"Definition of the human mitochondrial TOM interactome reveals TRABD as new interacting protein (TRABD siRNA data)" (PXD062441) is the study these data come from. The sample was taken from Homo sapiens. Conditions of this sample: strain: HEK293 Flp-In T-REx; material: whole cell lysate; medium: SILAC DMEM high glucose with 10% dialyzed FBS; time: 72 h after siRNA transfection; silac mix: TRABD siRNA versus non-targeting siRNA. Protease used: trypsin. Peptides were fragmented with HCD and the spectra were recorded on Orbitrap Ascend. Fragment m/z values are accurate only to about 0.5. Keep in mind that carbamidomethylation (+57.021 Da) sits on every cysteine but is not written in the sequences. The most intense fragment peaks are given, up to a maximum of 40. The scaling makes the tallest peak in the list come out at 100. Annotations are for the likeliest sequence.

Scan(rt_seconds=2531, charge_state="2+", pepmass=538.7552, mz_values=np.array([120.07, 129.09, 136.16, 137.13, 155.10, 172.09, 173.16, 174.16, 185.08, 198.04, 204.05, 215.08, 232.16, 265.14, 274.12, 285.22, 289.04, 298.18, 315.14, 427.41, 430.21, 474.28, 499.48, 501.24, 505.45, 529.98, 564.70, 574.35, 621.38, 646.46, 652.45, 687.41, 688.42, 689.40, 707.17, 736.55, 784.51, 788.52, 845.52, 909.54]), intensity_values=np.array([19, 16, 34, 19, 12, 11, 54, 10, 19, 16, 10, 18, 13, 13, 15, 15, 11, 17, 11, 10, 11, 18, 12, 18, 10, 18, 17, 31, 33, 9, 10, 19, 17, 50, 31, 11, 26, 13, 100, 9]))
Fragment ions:
* 185.08 = y1+
* 298.18 = y2+
* 427.41 = y3+
* 574.35 = y4+
* 689.40 = y5+
* 788.52 = y6+
* 845.52 = y7+
* 232.16 = b2+
* 289.04 = b3+
* 204.05 = a2+
* 529.98 = p-H2O++
* 120.07 = imm(F)
Likeliest peptide: ACGVDFEIR[+10.0083], probability 0.99
Formula: C39[13C]6H71N9[15N]4O15S
Calculated mass: 1075.4996 Da
Matched intensity: 39%
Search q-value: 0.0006
From protein: Beta-arrestin-2 (ARRB2, P32121)
Organism: Homo sapiens
Precursor neutral mass: 1075.496 Da